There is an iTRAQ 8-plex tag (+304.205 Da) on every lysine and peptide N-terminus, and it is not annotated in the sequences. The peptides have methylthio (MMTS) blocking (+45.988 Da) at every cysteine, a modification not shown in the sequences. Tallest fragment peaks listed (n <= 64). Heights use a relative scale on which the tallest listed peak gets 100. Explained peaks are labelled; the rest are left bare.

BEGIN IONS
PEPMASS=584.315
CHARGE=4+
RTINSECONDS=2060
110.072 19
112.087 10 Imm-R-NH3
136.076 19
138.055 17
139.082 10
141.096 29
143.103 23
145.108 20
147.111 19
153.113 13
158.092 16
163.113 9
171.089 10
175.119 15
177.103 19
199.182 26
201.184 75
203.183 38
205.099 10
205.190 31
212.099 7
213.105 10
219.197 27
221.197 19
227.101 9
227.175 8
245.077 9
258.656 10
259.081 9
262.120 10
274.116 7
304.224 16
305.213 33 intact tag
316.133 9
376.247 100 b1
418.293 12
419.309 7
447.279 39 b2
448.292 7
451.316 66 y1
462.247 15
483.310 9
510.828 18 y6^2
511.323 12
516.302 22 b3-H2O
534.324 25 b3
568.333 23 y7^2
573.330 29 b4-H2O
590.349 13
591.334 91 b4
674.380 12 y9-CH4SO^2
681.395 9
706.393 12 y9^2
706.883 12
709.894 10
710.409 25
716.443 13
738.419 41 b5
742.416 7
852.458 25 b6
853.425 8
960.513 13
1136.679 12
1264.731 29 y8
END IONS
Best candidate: AASGFNAM(+15.99)EDAQTLRK - 99%
Modifications: oxidation on M8
Molecular formula: C85[13C]14H164N28[15N]2O32S
Explained intensity: 43%
Backbone bonds with an ion: 11 of 15
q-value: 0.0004

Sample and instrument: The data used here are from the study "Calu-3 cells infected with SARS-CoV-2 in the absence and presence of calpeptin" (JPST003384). Organism(s): Homo sapiens. Cleaved with trypsin. MS/MS acquired on TripleTOF 5600.